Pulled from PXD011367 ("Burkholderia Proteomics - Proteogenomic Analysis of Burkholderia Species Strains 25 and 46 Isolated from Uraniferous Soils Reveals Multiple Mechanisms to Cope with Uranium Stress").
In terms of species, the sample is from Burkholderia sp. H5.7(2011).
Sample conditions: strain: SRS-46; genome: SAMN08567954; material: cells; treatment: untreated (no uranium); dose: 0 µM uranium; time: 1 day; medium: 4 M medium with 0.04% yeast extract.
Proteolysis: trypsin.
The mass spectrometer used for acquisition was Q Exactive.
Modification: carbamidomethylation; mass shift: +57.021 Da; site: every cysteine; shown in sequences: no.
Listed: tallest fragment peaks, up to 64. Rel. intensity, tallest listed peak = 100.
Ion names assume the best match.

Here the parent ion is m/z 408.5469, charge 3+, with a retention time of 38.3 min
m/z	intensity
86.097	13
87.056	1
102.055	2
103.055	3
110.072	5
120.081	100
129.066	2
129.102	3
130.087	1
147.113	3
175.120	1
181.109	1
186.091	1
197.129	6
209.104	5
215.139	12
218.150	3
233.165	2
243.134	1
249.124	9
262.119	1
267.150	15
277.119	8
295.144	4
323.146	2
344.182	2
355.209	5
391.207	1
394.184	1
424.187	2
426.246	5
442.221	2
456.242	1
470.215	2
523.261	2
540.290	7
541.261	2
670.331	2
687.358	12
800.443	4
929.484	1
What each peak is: y1 +K 147.113 | y2 +A 218.150 | y3 +H 355.209 | y4 +A 426.246 | y5 +N 540.290 | y6 +F 687.358 | y6(2+) 344.182 | y7 +L 800.443 | y8 +E 929.484 | b2 +FF 295.144 | b3 +E 424.187 | y1-18 129.102 | y1-17 130.087 | y5-17 523.261 | y6-17 670.331 | y8-18(2+) 456.242 | a2 267.150 | internal AH-28 181.109 | internal AH 209.104 | internal EL-28 215.139 | internal EL 243.134 | internal FE-28 249.124 | internal FN 262.119 | internal FE 277.119 | internal NAH 323.146 | internal NAHA 394.184 | internal FNAH 470.215 | imm L/I 86.097 | imm N 87.056 | imm E 102.055 | imm H 110.072 | imm F 120.081
Best match: FFELFNAHAK
Confidence: 50%
Close rivals: FFEIFNAHAK (confidence 50%)